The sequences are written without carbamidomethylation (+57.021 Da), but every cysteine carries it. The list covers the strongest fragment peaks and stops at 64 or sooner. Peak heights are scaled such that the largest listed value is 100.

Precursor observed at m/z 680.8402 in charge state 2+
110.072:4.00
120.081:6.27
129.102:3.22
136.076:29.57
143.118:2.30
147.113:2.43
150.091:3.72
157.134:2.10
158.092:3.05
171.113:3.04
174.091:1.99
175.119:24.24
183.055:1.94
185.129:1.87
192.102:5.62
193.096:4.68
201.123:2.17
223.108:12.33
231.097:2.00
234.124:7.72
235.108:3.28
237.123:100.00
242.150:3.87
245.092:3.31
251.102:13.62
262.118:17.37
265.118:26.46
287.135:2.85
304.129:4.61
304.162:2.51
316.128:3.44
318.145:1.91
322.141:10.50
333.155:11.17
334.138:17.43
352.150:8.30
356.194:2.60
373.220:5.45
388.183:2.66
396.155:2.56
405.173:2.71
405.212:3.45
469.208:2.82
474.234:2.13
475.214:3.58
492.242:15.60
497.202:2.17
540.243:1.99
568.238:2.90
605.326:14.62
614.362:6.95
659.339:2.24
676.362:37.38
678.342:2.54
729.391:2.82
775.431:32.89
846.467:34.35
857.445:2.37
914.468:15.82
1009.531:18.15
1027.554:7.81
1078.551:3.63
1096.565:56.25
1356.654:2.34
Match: TYSYAVALSTER [high]
PTMs: none
Chemical formula: C60H93N15O21
Calculated monoisotopic mass: 1359.6670 Da
Matched intensity: 79%
Cleavages seen: 10 of 11
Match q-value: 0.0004
Precursor neutral mass: 1359.666 Da
Peak assignments:
  136.076 imm Y
  143.118 internal AV-CO
  157.134 internal AL-CO
  158.092 y1-NH3
  171.113 internal AV
  175.119 y1
  185.129 internal AL
  201.123 internal LS
  223.108 internal YS-CO
  231.097 internal TE
  235.108 internal YA
  237.123 a2
  242.150 internal AVA
  251.102 internal YS
  265.118 b2
  287.135 y2-NH3
  304.129 internal SYA-H2O
  304.162 y2
  322.141 internal SYA
  334.138 b3-H2O
  352.150 b3
  388.183 y3-NH3
  405.212 y3
  474.234 y4-H2O
  475.214 y4-NH3
  492.242 y4
  497.202 b4-H2O
  568.238 b5-H2O
  605.326 y5
  659.339 y6-NH3
  676.362 y6
  775.431 y7
  846.467 y8
  1009.531 y9
  1078.551 y10-H2O
  1096.565 y10

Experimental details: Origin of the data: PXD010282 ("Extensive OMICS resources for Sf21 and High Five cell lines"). Species listed for the study: Spodoptera frugiperda and Trichoplusia ni. Sample details: strain: Sf21; material: cells; extract: tryptic peptides, high pH reversed-phase prefractionated; method: MaxQuant Andromeda peak list, HCD FTMS. Digestion protease: trypsin. Processing: isotope clusters collapsed and converted to charge 1; other peaks left as measured.